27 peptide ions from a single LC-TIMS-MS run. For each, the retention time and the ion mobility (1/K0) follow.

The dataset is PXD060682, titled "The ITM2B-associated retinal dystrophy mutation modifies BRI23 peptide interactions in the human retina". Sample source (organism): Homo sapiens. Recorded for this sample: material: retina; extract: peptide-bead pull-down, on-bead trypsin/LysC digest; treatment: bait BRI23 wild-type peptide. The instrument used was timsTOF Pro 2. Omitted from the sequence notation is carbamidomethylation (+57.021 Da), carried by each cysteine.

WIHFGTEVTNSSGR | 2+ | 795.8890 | 24.5 min | 1.060
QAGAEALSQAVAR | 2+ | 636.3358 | 17.8 min | 0.948
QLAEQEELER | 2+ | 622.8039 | 13.7 min | 0.921
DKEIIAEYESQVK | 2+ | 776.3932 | 20.0 min | 1.051
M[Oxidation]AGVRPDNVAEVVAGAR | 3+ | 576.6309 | 24.3 min | 0.865
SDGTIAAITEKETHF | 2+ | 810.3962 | 28.1 min | 1.129
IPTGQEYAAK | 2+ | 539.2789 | 10.4 min | 0.885
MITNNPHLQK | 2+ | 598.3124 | 9.4 min | 0.923
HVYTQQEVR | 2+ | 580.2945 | 6.8 min | 0.883
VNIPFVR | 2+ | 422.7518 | 30.1 min | 0.771
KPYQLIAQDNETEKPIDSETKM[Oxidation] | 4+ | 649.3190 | 20.5 min | 0.943
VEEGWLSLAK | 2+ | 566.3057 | 32.6 min | 0.895
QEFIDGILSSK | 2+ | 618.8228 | 32.5 min | 0.957
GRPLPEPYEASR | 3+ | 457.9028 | 13.3 min | 0.799
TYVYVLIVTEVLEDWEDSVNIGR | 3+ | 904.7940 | 42.5 min | 1.120
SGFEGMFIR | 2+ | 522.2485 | 32.9 min | 0.852
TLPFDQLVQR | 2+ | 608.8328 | 33.5 min | 0.928
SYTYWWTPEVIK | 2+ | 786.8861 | 39.1 min | 1.050
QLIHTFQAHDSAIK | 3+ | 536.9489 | 15.9 min | 0.824
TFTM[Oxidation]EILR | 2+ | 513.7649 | 32.6 min | 0.881
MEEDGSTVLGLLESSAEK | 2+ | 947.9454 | 40.5 min | 1.135
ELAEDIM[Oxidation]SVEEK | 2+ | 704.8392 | 29.3 min | 0.994
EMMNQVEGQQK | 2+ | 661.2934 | 10.2 min | 0.932
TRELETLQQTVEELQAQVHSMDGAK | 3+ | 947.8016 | 42.2 min | 1.152
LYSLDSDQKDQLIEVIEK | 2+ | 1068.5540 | 35.0 min | 1.231
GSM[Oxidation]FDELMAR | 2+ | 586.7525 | 34.8 min | 0.889
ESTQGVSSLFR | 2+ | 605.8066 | 26.0 min | 0.905